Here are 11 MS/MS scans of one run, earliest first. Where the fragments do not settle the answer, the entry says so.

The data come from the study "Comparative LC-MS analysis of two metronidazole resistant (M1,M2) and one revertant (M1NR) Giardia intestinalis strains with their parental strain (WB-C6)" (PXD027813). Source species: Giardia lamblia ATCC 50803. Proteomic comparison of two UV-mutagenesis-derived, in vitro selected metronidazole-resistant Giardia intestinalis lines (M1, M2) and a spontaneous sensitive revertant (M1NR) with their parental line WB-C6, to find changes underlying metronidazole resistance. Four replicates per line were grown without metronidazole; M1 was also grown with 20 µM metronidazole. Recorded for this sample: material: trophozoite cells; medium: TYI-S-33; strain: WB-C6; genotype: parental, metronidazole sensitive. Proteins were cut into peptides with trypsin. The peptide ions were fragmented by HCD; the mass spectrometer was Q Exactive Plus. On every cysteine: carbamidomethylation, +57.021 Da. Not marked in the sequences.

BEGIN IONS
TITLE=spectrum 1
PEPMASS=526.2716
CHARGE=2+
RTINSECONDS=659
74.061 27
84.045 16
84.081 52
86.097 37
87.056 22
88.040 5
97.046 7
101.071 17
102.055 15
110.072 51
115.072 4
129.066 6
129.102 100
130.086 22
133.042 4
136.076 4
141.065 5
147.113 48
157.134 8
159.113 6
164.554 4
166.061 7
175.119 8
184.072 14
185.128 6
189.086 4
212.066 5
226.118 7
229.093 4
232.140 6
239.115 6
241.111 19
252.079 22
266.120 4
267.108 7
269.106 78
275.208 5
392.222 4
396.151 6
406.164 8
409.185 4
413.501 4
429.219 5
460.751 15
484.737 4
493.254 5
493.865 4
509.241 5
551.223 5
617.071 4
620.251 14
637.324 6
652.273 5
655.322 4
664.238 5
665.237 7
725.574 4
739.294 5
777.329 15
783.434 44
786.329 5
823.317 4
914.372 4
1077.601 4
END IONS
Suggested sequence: MHHEELKK
How sure: secure
Elemental formula: C45H74N14O13S | Mass error: +0.6 ppm | Share of listed intensity explained: 64%
Annotation:
| m/z | ion |
|---|---|
| 84.05 | imm. E-H2O |
| 84.08 | imm. K-NH3 |
| 86.10 | imm. L/I |
| 102.06 | imm. E |
| 110.07 | imm. H |
| 129.10 | y(1)-H2O |
| 130.09 | y(1)-NH3 |
| 147.11 | y(1) |
| 239.12 | HE-CO internal |
| 241.11 | a(2) |
| 267.11 | HE internal |
| 269.11 | b(2) |
| 275.21 | y(2) |
| 392.22 | y(6)++ |
| 396.15 | HEE internal |
| 406.16 | b(3) |
| 460.75 | y(7)++ |
| 777.33 | b(6) |
| 783.43 | y(6) |

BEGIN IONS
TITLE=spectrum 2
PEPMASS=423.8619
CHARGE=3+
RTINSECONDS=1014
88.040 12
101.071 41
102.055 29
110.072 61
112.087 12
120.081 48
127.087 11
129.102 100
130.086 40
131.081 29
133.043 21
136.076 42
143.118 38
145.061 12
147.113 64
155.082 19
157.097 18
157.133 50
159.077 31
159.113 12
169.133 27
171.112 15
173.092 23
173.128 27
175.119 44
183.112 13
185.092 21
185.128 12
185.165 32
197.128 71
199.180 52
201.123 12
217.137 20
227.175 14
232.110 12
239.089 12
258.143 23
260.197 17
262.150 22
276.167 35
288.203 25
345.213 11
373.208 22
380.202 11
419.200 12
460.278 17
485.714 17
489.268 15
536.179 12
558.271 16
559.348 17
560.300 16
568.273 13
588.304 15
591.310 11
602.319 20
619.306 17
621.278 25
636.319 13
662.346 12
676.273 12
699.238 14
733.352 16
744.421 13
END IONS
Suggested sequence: AIDPSEHEDTR
How sure: uncertain
Annotation:
| m/z | ion |
|---|---|
| 88.04 | imm. D |
| 102.06 | imm. E |
| 110.07 | imm. H |
| 112.09 | imm. R-NH3 |
| 157.13 | a(2) |
| 175.12 | y(1) |
| 185.13 | b(2) |
| 276.17 | y(2) |
| 485.71 | y(8)++ |

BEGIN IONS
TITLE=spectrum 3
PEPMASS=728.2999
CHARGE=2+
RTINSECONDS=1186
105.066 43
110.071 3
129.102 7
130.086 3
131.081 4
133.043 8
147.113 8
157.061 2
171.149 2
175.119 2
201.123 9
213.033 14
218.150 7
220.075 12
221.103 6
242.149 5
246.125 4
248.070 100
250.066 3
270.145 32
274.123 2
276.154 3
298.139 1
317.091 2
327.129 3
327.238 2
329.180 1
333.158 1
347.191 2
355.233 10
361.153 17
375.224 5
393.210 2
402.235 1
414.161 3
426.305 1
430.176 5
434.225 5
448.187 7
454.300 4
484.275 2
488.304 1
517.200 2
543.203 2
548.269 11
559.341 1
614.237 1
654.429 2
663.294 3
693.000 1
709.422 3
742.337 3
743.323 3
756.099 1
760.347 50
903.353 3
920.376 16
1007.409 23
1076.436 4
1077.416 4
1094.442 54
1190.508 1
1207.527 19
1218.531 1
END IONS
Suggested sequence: SCISSCPDNSEAK selected as M+1
How sure: secure
Elemental formula: C55H91N17O25S2 | Share of listed intensity explained: 71%
Annotation:
| m/z | ion |
|---|---|
| 129.10 | y(1)-H2O |
| 130.09 | y(1)-NH3 |
| 133.04 | imm. C(cam) |
| 147.11 | y(1) |
| 201.12 | y(2)-NH3 |
| 218.15 | y(2) |
| 220.08 | a(2) |
| 246.13 | CI-CO internal |
| 248.07 | b(2) |
| 274.12 | CI internal |
| 327.13 | PDN internal |
| 329.18 | y(3)-H2O |
| 333.16 | a(3) |
| 347.19 | y(3) |
| 361.15 | b(3) |
| 414.16 | PDNS internal |
| 430.18 | b(4)-H2O |
| 434.23 | y(4) |
| 448.19 | b(4) |
| 543.20 | PDNSE internal |
| 548.27 | y(5) |
| 614.24 | PDNSEA internal |
| 663.29 | y(6) |
| 742.34 | y(7)-H2O |
| 743.32 | y(7)-NH3 |
| 760.35 | y(7) |
| 903.35 | y(8)-NH3 |
| 920.38 | y(8) |
| 1007.41 | y(9) |
| 1076.44 | y(10)-H2O |
| 1077.42 | y(10)-NH3 |
| 1094.44 | y(10) |
| 1190.51 | y(11)-NH3 |
| 1207.53 | y(11) |

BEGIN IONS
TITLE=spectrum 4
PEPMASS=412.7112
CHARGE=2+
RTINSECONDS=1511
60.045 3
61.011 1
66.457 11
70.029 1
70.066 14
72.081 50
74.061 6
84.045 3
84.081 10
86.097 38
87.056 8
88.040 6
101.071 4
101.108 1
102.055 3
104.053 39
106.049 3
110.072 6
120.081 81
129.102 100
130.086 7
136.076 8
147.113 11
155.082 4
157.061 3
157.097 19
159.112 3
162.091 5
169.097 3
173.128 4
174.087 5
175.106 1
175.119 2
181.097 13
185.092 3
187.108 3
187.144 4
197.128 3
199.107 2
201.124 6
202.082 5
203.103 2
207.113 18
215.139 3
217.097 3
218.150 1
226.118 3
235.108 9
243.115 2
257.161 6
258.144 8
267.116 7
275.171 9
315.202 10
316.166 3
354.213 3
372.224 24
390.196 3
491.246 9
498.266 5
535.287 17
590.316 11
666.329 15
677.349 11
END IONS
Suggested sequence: GVMYGPAK selected as M+2
How sure: probable
Elemental formula: C37H59N9O10S | Share of listed intensity explained: 50%
Annotation:
| m/z | ion |
|---|---|
| 70.07 | imm. P |
| 72.08 | imm. V |
| 84.08 | imm. K-NH3 |
| 101.11 | imm. K |
| 104.05 | imm. M |
| 129.10 | a(2) |
| 130.09 | y(1)-NH3 |
| 136.08 | imm. Y |
| 147.11 | y(1) |
| 155.08 | GP internal |
| 157.10 | b(2) |
| 169.10 | PA internal |
| 201.12 | y(2)-NH3 |
| 218.15 | y(2) |
| 226.12 | GPA internal |
| 315.20 | y(3) |
| 354.21 | y(4)-H2O |
| 372.22 | y(4) |
| 535.29 | y(5) |
| 666.33 | y(6) |
Likely interfering peptide: FSVTDQK/2 at m/z 412.71, with b(2) 235.11, y(2) 275.17, y(3) 390.20, y(4) 491.25, y(5) 590.32, y(6) 677.35

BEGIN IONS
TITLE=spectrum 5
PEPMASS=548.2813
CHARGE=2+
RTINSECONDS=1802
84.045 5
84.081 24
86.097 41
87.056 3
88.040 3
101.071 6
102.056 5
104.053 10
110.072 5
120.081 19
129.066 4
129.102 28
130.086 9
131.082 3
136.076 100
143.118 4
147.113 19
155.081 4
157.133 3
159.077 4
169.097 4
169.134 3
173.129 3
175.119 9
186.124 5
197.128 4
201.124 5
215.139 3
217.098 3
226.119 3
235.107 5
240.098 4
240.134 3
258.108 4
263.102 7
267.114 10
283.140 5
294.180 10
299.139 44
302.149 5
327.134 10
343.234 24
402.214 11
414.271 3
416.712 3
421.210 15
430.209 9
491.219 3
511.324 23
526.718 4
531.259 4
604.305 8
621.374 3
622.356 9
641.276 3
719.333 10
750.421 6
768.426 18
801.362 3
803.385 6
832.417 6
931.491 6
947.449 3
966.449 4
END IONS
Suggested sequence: YYEQPAPVK selected as M+1
How sure: secure
Elemental formula: C52H75N11O15 | Share of listed intensity explained: 57%
Annotation:
| m/z | ion |
|---|---|
| 84.05 | imm. E-H2O |
| 84.08 | imm. K-NH3 |
| 101.07 | imm. Q |
| 102.06 | imm. E |
| 129.10 | y(1)-H2O |
| 130.09 | y(1)-NH3 |
| 136.08 | imm. Y |
| 147.11 | y(1) |
| 169.10 | PA internal |
| 169.13 | PV-CO internal |
| 197.13 | PV internal |
| 226.12 | QP internal |
| 240.10 | EQ-H2O internal |
| 258.11 | EQ internal |
| 299.14 | a(2) |
| 327.13 | b(2) |
| 343.23 | y(3) |
| 414.27 | y(4) |
| 511.32 | y(5) |
| 622.36 | y(6)-NH3 |
| 750.42 | y(7)-H2O |
| 768.43 | y(7) |
| 931.49 | y(8) |

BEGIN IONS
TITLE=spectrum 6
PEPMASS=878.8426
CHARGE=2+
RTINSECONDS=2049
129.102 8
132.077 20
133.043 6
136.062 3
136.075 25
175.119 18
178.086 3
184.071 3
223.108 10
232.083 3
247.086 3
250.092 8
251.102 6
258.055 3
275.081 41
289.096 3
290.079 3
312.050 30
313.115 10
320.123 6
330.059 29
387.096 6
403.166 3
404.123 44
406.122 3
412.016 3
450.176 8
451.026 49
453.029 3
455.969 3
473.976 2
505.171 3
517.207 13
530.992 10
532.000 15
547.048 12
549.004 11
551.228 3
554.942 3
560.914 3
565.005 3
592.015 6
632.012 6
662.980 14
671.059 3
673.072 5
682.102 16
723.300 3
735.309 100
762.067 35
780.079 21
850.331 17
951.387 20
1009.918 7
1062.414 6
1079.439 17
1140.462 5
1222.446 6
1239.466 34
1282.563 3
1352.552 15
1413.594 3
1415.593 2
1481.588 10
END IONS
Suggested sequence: NCELCQTDPSTCDR selected as M+1
How sure: secure
Elemental formula: C65H106N22O29S3 | Share of listed intensity explained: 48%
Annotation:
| m/z | ion |
|---|---|
| 133.04 | imm. C(cam) |
| 175.12 | y(1) |
| 247.09 | a(2) |
| 258.06 | b(2)-NH3 |
| 275.08 | b(2) |
| 289.10 | CQ internal |
| 290.08 | CE internal |
| 387.10 | b(3)-NH3 |
| 403.17 | CEL internal |
| 404.12 | b(3) |
| 450.18 | y(3) |
| 505.17 | CQTD internal |
| 517.21 | b(4) |
| 551.23 | y(4) |
| 735.31 | y(6) |
| 850.33 | y(7) |
| 951.39 | y(8) |
| 1062.41 | y(9)-NH3 |
| 1079.44 | y(9) |
| 1222.45 | y(10)-NH3 |
| 1239.47 | y(10) |
| 1352.55 | y(11) |
| 1481.59 | y(12) |

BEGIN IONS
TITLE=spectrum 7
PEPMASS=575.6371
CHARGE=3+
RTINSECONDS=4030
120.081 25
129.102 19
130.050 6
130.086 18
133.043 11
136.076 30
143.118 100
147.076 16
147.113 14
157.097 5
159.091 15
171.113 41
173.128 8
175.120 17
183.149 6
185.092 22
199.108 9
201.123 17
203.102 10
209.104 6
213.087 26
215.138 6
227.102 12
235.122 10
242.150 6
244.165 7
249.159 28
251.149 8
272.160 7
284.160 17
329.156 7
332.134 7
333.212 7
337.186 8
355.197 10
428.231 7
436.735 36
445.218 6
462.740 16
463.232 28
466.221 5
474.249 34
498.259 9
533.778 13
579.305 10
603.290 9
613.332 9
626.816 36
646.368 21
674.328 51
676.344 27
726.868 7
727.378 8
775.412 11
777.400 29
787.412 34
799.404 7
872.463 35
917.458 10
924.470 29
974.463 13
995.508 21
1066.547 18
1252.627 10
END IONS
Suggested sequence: AVTTVWAAHIAEPAMR selected as M+1
How sure: secure
Elemental formula: C77H122N22O21S | Share of listed intensity explained: 59%
Annotation:
| m/z | ion |
|---|---|
| 143.12 | a(2) |
| 159.09 | imm. W |
| 171.11 | b(2) |
| 173.13 | VT-CO internal |
| 175.12 | y(1) |
| 185.09 | TT-H2O internal |
| 199.11 | EP-CO internal |
| 201.12 | VT internal |
| 203.10 | TT internal |
| 209.10 | AH internal |
| 227.10 | EP internal |
| 244.17 | a(3) |
| 251.15 | HI internal |
| 272.16 | b(3) |
| 329.16 | y(6)-NH3++ |
| 355.20 | b(4)-H2O |
| 428.23 | VWAA internal |
| 462.74 | y(8)++ |
| 466.22 | WAAH internal |
| 474.25 | y(4) |
| 498.26 | y(9)++ |
| 533.78 | y(10)++ |
| 603.29 | y(5) |
| 626.82 | y(11)++ |
| 674.33 | y(6) |
| 676.34 | y(12)++ |
| 726.87 | y(13)++ |
| 777.40 | y(14)++ |
| 787.41 | y(7) |
| 924.47 | y(8) |
| 995.51 | y(9) |
| 1066.55 | y(10) |
| 1252.63 | y(11) |

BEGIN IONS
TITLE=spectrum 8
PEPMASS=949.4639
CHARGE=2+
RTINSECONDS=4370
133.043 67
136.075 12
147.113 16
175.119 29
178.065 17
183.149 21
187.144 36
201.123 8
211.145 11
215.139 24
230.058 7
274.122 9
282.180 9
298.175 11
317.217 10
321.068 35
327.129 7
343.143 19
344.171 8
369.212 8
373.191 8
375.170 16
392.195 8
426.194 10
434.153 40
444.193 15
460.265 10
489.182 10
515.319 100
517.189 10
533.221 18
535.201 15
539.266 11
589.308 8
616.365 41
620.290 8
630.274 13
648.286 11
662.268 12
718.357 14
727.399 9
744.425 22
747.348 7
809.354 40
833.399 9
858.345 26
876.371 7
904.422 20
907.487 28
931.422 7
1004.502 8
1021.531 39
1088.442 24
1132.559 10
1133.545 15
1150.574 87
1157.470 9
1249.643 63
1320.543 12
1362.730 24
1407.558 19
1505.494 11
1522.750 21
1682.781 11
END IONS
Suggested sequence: TLCCLVENYQTPTGIK selected as M+1
How sure: secure
Elemental formula: C81H133N21O27S2 | Share of listed intensity explained: 66%
Annotation:
| m/z | ion |
|---|---|
| 133.04 | imm. C(cam) |
| 136.08 | imm. Y |
| 147.11 | y(1) |
| 187.14 | a(2) |
| 215.14 | b(2) |
| 274.12 | LC internal |
| 317.22 | y(3) |
| 321.07 | CC internal |
| 369.21 | PTGI internal |
| 373.19 | CLV internal |
| 375.17 | b(3) |
| 434.15 | LCC internal |
| 515.32 | y(5) |
| 517.19 | b(4)-H2O |
| 533.22 | CCLV internal |
| 535.20 | b(4) |
| 616.37 | y(6) |
| 620.29 | a(5) |
| 630.27 | b(5)-H2O |
| 648.29 | b(5) |
| 727.40 | y(7)-NH3 |
| 744.43 | y(7) |
| 747.35 | b(6) |
| 907.49 | y(8) |
| 1004.50 | y(9)-NH3 |
| 1021.53 | y(9) |
| 1132.56 | y(10)-H2O |
| 1133.55 | y(10)-NH3 |
| 1150.57 | y(10) |
| 1249.64 | y(11) |
| 1362.73 | y(12) |
| 1522.75 | y(13) |
| 1682.78 | y(14) |

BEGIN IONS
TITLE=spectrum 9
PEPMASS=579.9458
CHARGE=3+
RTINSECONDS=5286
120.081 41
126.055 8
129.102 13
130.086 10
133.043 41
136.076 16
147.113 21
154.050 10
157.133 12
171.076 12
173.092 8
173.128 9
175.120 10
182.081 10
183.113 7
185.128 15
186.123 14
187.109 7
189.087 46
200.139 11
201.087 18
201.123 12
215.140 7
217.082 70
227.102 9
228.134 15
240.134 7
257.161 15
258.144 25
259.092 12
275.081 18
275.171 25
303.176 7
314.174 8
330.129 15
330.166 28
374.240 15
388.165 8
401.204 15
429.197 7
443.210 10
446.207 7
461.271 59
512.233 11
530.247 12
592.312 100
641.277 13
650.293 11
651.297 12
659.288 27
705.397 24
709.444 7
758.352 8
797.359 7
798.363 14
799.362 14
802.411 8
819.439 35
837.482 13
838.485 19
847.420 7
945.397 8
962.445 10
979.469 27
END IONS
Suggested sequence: SELAEEVCNIMSVQK selected as M+1
How sure: secure
Elemental formula: C71H121N19O27S2 | Share of listed intensity explained: 74%
Annotation:
| m/z | ion |
|---|---|
| 129.10 | y(1)-H2O |
| 130.09 | y(1)-NH3 |
| 133.04 | imm. C(cam) |
| 147.11 | y(1) |
| 157.13 | LA-CO internal |
| 173.09 | AE-CO internal |
| 185.13 | LA internal |
| 187.11 | SV internal |
| 189.09 | a(2) |
| 200.14 | NI-CO internal |
| 201.09 | AE internal |
| 217.08 | b(2) |
| 228.13 | NI internal |
| 257.16 | y(2)-H2O |
| 258.14 | y(2)-NH3 |
| 259.09 | EE internal |
| 275.08 | CN internal |
| 275.17 | y(2) |
| 314.17 | ELA internal |
| 330.13 | AEE internal |
| 330.17 | b(3) |
| 374.24 | y(3) |
| 388.17 | CNI internal |
| 401.20 | b(4) |
| 429.20 | AEEV internal |
| 443.21 | ELAE internal |
| 446.21 | NIMS internal |
| 461.27 | y(4) |
| 512.23 | b(5)-H2O |
| 530.25 | b(5) |
| 592.31 | y(5) |
| 641.28 | b(6)-H2O |
| 659.29 | b(6) |
| 705.40 | y(6) |
| 758.35 | b(7) |
| 802.41 | y(7)-NH3 |
| 819.44 | y(7) |
| 962.45 | y(8)-NH3 |
| 979.47 | y(8) |

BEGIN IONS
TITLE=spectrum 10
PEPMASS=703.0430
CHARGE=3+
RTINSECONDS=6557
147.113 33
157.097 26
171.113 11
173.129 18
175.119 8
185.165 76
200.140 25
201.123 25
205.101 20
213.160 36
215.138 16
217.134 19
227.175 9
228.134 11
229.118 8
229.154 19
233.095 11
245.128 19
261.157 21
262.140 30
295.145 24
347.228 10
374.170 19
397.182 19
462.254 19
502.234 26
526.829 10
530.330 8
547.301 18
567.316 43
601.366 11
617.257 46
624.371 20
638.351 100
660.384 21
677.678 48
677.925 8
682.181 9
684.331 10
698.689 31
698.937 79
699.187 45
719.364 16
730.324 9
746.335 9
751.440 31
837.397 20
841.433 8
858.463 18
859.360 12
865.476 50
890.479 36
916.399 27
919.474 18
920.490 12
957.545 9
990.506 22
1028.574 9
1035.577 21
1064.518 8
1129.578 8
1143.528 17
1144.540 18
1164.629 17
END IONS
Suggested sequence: VIPFEQDLEGLNIAGYTVK selected as M+1
How sure: probable
Elemental formula: C97H152N22O30 | Share of listed intensity explained: 36%
Annotation:
| m/z | ion |
|---|---|
| 147.11 | y(1) |
| 185.17 | a(2) |
| 213.16 | b(2) |
| 229.15 | y(2)-NH3 |
| 347.23 | y(3) |
| 374.17 | PFE internal |
| 502.23 | PFEQ internal |
| 567.32 | y(5) |
| 617.26 | PFEQD internal |
| 638.35 | y(6) |
| 751.44 | y(7) |
| 865.48 | y(8) |
| 1035.58 | y(10) |
| 1164.63 | y(11) |

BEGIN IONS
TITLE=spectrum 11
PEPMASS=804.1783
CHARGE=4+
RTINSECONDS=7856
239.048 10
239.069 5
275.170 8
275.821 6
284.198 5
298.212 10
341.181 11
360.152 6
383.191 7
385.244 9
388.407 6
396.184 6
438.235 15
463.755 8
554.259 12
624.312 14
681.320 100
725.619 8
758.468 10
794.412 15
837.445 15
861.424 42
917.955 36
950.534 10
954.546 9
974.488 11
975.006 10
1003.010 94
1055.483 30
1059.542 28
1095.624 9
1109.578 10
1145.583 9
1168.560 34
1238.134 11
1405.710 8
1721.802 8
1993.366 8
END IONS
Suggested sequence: ALLSSPAVDAAVIGLISETHVICTLGGEYGAK selected as M+1
How sure: probable
Elemental formula: C142H234N36O46S | Share of listed intensity explained: 72%
Annotation:
| m/z | ion |
|---|---|
| 275.17 | y(3) |
| 284.20 | AVI internal |
| 298.21 | b(3) |
| 383.19 | PAVD internal |
| 385.24 | b(4) |
| 438.24 | y(4) |
| 681.32 | y(7) |
| 794.41 | y(8) |
| 861.42 | y(16)++ |
| 917.96 | y(17)++ |
| 974.49 | y(18)++ |
| 1003.01 | y(19)++ |
| 1055.48 | y(10) |
| 1059.54 | y(20)++ |
| 1095.62 | b(12) |
| 1168.56 | y(11) |
| 1405.71 | y(28)-H2O++ |
| 1721.80 | y(16) |